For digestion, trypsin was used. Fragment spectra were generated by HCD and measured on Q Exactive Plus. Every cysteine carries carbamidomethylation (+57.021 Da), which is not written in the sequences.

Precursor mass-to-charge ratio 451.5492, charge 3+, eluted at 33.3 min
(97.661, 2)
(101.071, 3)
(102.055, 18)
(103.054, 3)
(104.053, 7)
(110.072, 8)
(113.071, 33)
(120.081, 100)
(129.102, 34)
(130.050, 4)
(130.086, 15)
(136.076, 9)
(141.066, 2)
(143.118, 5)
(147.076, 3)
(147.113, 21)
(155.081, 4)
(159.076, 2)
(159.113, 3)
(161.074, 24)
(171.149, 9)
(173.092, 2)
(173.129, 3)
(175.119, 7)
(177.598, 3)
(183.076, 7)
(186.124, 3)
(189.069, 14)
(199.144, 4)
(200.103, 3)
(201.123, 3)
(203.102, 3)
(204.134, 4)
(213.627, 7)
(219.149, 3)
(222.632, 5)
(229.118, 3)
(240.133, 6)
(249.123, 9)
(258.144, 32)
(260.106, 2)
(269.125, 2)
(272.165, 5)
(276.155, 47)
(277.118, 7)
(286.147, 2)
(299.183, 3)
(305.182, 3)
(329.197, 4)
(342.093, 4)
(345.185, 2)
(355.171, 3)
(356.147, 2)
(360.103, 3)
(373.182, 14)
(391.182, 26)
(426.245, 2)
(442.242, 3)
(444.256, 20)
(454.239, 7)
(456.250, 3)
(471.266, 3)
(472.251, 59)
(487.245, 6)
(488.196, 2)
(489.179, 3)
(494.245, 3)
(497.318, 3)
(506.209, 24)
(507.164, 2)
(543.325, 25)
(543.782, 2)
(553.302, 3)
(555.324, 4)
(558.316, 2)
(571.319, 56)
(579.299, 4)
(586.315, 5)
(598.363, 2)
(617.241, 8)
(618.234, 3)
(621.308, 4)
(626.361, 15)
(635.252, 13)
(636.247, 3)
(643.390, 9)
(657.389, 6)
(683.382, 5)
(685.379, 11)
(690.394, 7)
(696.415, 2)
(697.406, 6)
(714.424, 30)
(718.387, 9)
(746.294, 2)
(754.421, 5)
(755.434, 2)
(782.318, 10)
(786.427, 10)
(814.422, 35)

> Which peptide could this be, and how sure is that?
{"ERSVVFEN[+0.9840]N[+0.9840]EK": 0.99}

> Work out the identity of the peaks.
147.113 = y1; 276.155 = y2; 391.182 = y3; 506.209 = y4; 635.252 = y5; 782.318 = y6; 373.182 = b3; 472.251 = b4; 571.319 = b5; 718.387 = b6; 129.102 = y1-H2O; 130.086 = y1-NH3; 258.144 = y2-H2O; 488.196 = y4-H2O; 489.179 = y4-NH3; 617.241 = y5-H2O; 269.125 = b2-NH3; 355.171 = b3-H2O; 454.239 = b4-H2O; 102.055 = a1; 345.185 = a3; 444.256 = a4; 543.325 = a5; 690.394 = a6; 171.149 = internal VV-CO; 199.144 = internal VV; 249.123 = internal FE-CO; 277.118 = internal FE; 342.093 = internal EN[+0.9840]N[+0.9840]-H2O; 360.103 = internal EN[+0.9840]N[+0.9840]; 120.081 = imm F